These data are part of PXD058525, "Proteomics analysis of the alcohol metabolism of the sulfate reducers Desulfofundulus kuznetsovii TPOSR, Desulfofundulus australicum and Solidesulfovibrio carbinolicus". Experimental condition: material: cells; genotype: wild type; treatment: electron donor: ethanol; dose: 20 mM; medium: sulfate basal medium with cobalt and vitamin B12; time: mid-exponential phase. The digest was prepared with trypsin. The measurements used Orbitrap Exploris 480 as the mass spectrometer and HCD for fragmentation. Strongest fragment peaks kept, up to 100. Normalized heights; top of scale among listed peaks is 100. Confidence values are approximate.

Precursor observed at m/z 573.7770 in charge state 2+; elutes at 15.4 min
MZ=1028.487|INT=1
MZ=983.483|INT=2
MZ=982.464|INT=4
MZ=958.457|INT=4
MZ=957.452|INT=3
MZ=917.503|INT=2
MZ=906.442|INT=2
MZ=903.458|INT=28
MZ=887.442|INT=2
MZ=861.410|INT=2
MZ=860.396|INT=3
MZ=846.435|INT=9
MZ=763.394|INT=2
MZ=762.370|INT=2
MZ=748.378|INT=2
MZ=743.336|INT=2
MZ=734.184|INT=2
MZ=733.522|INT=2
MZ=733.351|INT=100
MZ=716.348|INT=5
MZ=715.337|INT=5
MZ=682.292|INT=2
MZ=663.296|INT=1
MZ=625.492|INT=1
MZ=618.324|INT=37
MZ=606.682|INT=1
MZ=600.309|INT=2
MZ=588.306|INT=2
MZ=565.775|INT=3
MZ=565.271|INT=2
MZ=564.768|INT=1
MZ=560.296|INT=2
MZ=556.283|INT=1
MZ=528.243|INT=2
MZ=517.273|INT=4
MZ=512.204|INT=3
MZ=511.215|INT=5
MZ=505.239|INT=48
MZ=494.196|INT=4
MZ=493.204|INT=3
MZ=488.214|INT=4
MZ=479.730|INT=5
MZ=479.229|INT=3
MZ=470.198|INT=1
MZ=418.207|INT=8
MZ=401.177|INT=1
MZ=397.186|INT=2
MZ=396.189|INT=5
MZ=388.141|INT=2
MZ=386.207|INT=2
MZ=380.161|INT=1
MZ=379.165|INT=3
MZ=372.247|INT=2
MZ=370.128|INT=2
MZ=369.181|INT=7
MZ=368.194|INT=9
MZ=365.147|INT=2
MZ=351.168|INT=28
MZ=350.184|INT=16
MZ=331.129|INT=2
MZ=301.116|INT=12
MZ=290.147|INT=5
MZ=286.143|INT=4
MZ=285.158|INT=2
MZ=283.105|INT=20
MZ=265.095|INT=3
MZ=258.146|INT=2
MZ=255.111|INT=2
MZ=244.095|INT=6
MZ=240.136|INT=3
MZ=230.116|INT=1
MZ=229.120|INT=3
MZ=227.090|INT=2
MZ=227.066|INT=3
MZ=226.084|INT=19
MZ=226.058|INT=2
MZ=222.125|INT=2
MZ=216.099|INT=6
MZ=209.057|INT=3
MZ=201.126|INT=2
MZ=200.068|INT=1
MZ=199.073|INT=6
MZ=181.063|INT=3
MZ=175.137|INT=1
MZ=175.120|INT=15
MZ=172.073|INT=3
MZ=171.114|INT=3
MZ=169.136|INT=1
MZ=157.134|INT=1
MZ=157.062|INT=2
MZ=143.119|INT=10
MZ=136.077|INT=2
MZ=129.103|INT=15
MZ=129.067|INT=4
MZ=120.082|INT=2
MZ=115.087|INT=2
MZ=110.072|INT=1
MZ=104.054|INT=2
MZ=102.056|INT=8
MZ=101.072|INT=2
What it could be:
- ENGIDLSQDR (prob. 99%)
Mods: none
Molecular formula: C45H75N15O20
Mass error: +7.1 ppm
Bonds covered: 8 of 9
Precursor neutral mass: 1145.539 Da
Residues whose order the peaks leave open: E1-N2
Fragment ions: y1 175.120 | y2 290.147 | y3 418.207 | y4 505.239 | y5 618.324 | y6 733.351 | y7 846.435 | y8 903.458 | b2 244.095 | b3 301.116 | y3-NH3 401.177 | y4-NH3 488.214 | y5-H2O 600.309 | y6-H2O 715.337 | b2-H2O 226.084 | b2-NH3 227.066 | b3-H2O 283.105 | b4-H2O 396.189 | b5-H2O 511.215 | b5-NH3 512.204 | a1 102.056 | a2 216.099 | prec-H2O^2+ 564.768 | internal-GI-CO 143.119 | internal-GI 171.114 | internal-NG 172.073 | internal-LS 201.126 | internal-ID 229.120 | internal-NGI 285.158 | internal-GID 286.143 | internal-SQD 331.129 | immonium Q 101.072